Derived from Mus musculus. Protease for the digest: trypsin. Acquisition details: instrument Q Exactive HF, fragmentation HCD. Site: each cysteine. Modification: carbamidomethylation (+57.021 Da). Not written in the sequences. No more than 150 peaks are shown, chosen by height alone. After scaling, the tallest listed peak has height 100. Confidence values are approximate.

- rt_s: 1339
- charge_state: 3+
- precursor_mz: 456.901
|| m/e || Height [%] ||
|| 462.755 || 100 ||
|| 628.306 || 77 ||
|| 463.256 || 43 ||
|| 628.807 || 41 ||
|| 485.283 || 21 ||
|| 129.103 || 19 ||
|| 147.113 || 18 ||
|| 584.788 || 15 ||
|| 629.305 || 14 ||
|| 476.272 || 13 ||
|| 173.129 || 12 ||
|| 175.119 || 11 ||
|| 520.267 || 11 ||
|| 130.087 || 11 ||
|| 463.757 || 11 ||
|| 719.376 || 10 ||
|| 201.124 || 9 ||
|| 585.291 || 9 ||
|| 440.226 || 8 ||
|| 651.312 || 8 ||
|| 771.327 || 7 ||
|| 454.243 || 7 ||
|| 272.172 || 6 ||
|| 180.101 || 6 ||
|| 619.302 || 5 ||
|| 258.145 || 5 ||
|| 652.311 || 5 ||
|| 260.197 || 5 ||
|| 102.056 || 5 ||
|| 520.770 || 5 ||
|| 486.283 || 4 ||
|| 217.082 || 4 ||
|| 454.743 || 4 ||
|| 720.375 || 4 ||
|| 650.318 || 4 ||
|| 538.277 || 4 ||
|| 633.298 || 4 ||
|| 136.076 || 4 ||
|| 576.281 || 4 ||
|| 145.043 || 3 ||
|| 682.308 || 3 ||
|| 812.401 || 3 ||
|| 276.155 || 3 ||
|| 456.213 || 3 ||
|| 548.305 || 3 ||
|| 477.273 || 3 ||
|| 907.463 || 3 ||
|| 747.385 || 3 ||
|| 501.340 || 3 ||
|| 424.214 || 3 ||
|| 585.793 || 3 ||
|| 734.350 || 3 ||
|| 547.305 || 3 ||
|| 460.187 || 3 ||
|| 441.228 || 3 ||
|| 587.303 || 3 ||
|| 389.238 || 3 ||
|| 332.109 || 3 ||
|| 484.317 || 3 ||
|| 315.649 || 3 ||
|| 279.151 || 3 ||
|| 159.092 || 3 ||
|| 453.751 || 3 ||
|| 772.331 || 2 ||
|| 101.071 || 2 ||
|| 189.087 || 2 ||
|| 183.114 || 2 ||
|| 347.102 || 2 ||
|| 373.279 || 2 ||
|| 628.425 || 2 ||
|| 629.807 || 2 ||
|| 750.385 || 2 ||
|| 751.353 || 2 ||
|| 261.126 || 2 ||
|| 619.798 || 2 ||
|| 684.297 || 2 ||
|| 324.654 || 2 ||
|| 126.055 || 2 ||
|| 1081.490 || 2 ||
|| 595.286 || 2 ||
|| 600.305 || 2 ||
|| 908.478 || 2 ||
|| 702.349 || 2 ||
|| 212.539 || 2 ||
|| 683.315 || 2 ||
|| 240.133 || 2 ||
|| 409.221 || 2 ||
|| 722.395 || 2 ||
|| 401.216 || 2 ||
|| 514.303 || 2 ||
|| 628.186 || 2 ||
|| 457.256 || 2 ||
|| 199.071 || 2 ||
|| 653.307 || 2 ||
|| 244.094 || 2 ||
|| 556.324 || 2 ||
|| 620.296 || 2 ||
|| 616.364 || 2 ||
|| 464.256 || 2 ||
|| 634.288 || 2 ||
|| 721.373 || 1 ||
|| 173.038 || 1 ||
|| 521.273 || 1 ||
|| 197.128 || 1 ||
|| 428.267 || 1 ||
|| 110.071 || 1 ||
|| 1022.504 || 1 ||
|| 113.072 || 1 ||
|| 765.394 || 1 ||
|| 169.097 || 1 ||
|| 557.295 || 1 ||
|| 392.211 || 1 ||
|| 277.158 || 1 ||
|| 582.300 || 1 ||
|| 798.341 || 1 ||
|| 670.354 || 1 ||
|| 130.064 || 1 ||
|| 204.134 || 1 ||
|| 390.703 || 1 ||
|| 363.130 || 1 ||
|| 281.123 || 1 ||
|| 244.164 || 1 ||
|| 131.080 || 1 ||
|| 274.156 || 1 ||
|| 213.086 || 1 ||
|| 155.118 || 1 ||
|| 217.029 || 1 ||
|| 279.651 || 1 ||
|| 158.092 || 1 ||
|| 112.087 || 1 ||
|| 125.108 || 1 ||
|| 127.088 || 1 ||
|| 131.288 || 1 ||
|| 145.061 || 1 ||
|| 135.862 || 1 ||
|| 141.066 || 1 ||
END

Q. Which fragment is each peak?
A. y1 = 175.119 | y4 = 428.267 | y5 = 485.283 | y6 = 600.305 | y9 2+ = 462.755 | y10 2+ = 520.267 | y11 2+ = 584.788 | y12 2+ = 628.306 | b2 = 201.124 | y1-NH3 = 158.092 | y6-H2O = 582.300 | y9-H2O 2+ = 453.751 | y9-NH3 2+ = 454.243 | y10-NH3 = 1022.504 | y11-NH3 2+ = 576.281 | y12-H2O 2+ = 619.302 | b2-H2O = 183.114 | a2 = 173.129 | PA internal = 169.097 | SE-CO internal = 189.087 | SE-H2O internal = 199.071 | DP internal = 213.086 | SE internal = 217.082 | SED internal = 332.109 | DPAR internal = 440.226 | imm. E = 102.056 | imm. R-NH3 = 112.087 | DPAR internal iso1 = 441.228 | y9-NH3 2+ iso1 = 454.743 | y9 2+ iso1 = 463.256 | y9 2+ iso2 = 463.757 | y9 2+ iso3 = 464.256 | y5 iso1 = 486.283 | y10 2+ iso1 = 520.770 | y10 2+ iso2 = 521.273 | y11 2+ iso1 = 585.291 | y11 2+ iso2 = 585.793 | y12-H2O 2+ iso1 = 619.798 | y12-H2O 2+ iso2 = 620.296 | y12 2+ iso1 = 628.807 | y12 2+ iso2 = 629.305 | y12 2+ iso3 = 629.807

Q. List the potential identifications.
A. {"ISEDPARDGPGVR": 0.99}

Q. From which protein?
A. Ryanodine receptor 1 (Ryr1, E9PZQ0), residues 2387 to 2399.

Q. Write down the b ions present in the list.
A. b2.